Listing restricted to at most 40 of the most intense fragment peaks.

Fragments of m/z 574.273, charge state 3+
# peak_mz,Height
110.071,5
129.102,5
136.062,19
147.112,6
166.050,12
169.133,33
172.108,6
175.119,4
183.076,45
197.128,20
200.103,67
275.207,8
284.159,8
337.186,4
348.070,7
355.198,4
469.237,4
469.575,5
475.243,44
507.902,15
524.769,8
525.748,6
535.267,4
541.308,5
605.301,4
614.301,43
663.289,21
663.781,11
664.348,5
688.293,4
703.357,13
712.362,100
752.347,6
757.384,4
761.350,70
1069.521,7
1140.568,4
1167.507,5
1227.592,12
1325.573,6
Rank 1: AQPVSAGSVS[Phospho]SEHEKK [uncertain, 55%] or AQPVSAGS[Phospho]VSSEHEKK [uncertain, 40%]
The peaks do not settle the modification site.
Protein match: 2-oxoglutarate dehydrogenase E1 component (sucA, Q9I3D3)
Protein positions: 77-92
Marked peaks, taking the likeliest candidate:
712.36,y14-H3PO4²⁺
761.35,y14²⁺
200.10,b2
183.08,b2-NH3
614.30,y12-H3PO4²⁺
169.13,internal PV-CO
663.29,y12²⁺
197.13,internal PV
507.90,y14³⁺
1227.59,y12-H3PO4
284.16,internal PVS
275.21,y2
1069.52,y10-H3PO4
172.11,a2
147.11,y1
1325.57,y12
752.35,y14-H2O²⁺
129.10,y1-H2O
110.07,immonium H
1167.51,y10
541.31,y4
535.27,y10-H3PO4²⁺
757.38,y6
1140.57,y11-H3PO4
355.20,internal PVSA

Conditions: The biological source of the sample is Pseudomonas aeruginosa PAO1. Sample conditions: strain: PAO1; genotype: overexpression of pfkA-pfkB-pfpC (KKP) from pHERD20T; treatment: L-arabinose induction; medium: LB with ampicillin. Proteins were proteolysed with trypsin. Spectra from Q Exactive HF, fragmentation method HCD.